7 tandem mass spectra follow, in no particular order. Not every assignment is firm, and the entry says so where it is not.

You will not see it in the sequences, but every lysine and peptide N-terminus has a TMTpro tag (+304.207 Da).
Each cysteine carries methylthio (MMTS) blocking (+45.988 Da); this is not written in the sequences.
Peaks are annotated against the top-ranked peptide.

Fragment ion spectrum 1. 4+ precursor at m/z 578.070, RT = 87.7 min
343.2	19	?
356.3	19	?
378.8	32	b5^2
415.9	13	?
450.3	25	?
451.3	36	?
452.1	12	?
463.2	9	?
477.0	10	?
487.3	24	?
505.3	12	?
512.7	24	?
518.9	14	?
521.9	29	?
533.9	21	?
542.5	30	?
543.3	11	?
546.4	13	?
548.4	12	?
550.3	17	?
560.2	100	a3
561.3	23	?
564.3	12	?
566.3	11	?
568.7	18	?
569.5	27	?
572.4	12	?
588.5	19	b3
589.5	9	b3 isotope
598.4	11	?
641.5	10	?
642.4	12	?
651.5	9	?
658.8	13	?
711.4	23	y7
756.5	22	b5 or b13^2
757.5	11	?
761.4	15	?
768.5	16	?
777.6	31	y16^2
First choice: LLGPAPGVSWTAGSPAPAEAR (good)
Share of listed intensity explained: 30%
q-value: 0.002
Protein's organism: Homo sapiens
Residues the ladder does not order: L1-G3, P4-A5, P6-S14, P15-R21

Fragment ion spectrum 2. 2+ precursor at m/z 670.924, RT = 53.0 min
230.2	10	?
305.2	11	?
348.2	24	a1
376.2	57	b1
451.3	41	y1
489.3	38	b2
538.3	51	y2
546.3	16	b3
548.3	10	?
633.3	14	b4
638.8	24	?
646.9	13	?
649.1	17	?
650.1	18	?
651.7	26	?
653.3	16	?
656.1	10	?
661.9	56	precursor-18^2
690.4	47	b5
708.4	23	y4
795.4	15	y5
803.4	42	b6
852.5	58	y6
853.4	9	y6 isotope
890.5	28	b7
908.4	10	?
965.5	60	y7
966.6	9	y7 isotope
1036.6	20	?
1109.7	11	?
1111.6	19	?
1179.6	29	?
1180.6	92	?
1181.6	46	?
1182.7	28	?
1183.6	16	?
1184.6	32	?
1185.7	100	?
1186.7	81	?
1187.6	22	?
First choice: ALGSGISK (firm)
Share of listed intensity explained: 47%
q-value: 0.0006
Protein's organism: Homo sapiens
Residues the ladder does not order: none

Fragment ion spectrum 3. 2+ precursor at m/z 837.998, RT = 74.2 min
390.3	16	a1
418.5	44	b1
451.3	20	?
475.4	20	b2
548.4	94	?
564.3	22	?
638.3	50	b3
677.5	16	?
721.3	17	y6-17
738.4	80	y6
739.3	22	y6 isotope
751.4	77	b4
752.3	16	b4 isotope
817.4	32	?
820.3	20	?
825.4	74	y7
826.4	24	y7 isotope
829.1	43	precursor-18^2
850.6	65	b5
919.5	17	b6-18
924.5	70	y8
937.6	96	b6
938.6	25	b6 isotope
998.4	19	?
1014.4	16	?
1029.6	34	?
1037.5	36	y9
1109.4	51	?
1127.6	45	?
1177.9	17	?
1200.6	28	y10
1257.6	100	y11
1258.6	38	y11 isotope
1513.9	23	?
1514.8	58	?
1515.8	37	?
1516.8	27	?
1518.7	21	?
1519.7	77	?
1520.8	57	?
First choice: LGYLVSPPQQIR (firm)
Share of listed intensity explained: 58%
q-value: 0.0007
Protein's organism: Homo sapiens
Residues the ladder does not order: P7-R12

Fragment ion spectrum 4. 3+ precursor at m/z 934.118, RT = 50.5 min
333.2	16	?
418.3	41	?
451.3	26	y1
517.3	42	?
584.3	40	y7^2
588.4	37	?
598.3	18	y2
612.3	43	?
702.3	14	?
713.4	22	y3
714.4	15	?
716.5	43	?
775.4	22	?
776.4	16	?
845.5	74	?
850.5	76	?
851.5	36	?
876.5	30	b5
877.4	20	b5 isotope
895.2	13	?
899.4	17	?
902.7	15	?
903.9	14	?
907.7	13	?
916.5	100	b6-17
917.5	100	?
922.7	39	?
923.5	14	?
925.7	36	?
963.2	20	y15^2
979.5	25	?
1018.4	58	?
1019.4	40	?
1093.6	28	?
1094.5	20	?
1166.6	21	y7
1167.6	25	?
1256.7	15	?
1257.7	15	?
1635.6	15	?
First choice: EENQAGPEATTSDPQDLDM[Oxidation]K (good)
Share of listed intensity explained: 23%
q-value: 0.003
Protein's organism: Homo sapiens
Residues the ladder does not order: E1-A5, G6-D13, P14-L17

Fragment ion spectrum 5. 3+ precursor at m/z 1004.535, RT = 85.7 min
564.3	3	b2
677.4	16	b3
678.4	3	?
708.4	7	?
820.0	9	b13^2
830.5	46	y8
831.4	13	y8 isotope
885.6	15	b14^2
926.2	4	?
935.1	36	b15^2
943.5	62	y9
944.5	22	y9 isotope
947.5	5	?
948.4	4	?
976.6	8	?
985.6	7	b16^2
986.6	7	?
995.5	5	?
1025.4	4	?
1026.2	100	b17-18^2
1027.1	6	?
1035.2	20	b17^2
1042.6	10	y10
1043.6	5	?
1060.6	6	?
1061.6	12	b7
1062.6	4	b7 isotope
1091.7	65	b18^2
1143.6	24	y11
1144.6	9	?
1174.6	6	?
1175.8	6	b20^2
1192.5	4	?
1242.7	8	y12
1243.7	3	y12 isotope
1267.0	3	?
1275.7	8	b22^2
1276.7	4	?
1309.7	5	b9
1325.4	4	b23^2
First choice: QMLPSSITM[Oxidation]SQGGMVTVIPATVVTSR (fair); QMLPSSITMSQGGM[Oxidation]VTVIPATVVTSR (speculative)
These differ only in where the modification sits.
Protein's organism: Homo sapiens

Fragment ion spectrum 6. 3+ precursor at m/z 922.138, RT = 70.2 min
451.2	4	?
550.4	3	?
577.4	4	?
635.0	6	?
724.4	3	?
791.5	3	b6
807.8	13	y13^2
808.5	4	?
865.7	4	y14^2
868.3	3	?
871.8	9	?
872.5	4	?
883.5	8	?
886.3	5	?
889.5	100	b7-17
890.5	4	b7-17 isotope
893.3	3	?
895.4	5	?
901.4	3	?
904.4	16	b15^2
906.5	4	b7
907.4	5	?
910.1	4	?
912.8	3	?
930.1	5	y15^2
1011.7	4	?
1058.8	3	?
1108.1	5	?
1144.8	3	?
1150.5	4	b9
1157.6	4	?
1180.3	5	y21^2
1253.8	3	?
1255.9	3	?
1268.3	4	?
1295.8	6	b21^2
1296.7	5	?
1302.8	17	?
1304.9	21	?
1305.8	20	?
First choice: TASGAVDEDALTLEELEEQQRR (good)
Share of listed intensity explained: 50%
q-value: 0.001
Protein's organism: Homo sapiens
Residues the ladder does not order: A2-V6, A10-E15, L16-R21

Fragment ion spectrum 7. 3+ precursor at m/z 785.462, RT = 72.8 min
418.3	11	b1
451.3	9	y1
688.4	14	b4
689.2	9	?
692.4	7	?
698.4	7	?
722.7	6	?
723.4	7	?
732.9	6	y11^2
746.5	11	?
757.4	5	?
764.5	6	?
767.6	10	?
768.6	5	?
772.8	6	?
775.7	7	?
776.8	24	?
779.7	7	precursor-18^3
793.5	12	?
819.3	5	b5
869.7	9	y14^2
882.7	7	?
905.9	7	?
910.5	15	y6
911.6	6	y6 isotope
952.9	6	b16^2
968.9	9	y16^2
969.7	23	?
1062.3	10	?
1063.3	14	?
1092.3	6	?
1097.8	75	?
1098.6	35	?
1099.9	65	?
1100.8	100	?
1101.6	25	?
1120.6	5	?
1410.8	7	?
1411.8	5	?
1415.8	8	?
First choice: LQAAMASVIVRPSSSTK (good)
Share of listed intensity explained: 16%
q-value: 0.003
Protein's organism: Homo sapiens
Residues the ladder does not order: Q2-A3, S7-R11, P12-T16

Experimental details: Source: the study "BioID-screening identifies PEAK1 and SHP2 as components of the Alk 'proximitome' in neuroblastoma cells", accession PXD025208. The analysed material came from Homo sapiens. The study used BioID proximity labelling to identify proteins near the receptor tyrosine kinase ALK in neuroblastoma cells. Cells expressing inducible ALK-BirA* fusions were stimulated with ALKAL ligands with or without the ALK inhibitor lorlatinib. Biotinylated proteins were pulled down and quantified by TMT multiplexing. Streptavidin pull-down of biotinylated proteins, on-bead LysC/trypsin digestion, TMTpro 16-plex labelling, high-pH reversed-phase fractionation into 5 fractions; nanoLC C18 on Orbitrap Fusion Lumos, SPS-MS3 reporter quantitation. The sample: strain: neuroblastoma cell line expressing inducible ALK-BirA*; material: cells; extract: streptavidin pull-down of biotinylated proteins. Digest: trypsin. Setup: Orbitrap Fusion Lumos, CID. Fragment m/z values are accurate only to about 0.5.